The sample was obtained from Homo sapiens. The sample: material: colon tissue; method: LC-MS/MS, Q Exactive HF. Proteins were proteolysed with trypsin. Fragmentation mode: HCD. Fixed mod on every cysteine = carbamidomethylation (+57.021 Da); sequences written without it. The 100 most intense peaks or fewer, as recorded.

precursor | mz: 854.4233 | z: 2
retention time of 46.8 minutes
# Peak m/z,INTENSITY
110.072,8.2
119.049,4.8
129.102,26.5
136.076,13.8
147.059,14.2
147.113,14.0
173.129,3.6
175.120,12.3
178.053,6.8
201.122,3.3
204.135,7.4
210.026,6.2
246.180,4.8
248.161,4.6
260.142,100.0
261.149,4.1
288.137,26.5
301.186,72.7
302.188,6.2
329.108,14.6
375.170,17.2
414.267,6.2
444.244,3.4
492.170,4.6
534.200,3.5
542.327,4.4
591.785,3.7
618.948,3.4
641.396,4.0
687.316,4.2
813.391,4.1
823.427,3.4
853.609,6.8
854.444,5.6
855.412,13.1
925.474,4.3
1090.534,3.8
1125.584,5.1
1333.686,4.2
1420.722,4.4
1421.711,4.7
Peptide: (carb)-MLSSGVCTSTVQLPGK
Estimated confidence: 99%
Molecular formula: C70H122N20O25S2
Theoretical neutral mass: 1706.8331 Da
Matched intensity: 68%
Species: Homo sapiens
Measured neutral mass: 1706.832 Da
Residues the ladder does not order: M1-L2, S4-V6, C7-T10
Peak labels: y1-H2O (129.102), a1 (147.059), y1 (147.113), int LS-CO (173.129), int LS (201.122), y2 (204.135), a2 (260.142), b2 (288.137), y3 (301.186), y3 iso1 (302.188), b3 (375.170), y4 (414.267), y5 (542.327), y6 (641.396), y10 (1090.534), y13 (1333.686), y14 (1420.722)